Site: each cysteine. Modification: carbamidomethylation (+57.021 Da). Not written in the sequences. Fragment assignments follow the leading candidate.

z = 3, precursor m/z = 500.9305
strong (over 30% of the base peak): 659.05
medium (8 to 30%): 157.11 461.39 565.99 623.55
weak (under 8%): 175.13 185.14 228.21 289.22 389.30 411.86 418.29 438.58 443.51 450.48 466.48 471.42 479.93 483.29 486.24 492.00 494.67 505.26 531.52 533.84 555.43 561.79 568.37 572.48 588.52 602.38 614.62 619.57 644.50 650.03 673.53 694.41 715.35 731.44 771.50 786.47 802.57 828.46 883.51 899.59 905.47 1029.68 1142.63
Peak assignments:
* 531.52 = y5
* 602.38 = y6
* 479.93 = y9++
* 565.99 = y11++
* 623.55 = y12++
* 659.05 = y13++
* 715.35 = y14++
* 185.14 = b2
* 650.03 = y13-H2O++
* 157.11 = a2 or y1-H2O
Best candidate: ALADGDREAAAATLR
Confidence: 0.99
Runners-up: none
PTMs: none
Precursor error: +0.3 ppm
Cleavages seen: 7 of 14
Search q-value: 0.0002

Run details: Sample conditions: run type: fraction series; organism: Candidatus Nanohaloarchaeum antarcticus with Halorubrum lacusprofundi (enrichment co-culture); material: cells (whole cell protein extract); extract: SDS-PAGE gel slice, in-gel trypsin digest; fraction: gel slice 52-95 kDa. For digestion, trypsin was used. Mass spectrometer: Orbitrap Fusion Lumos. Fragments were measured at unit resolution, so match them within 0.5 m/z.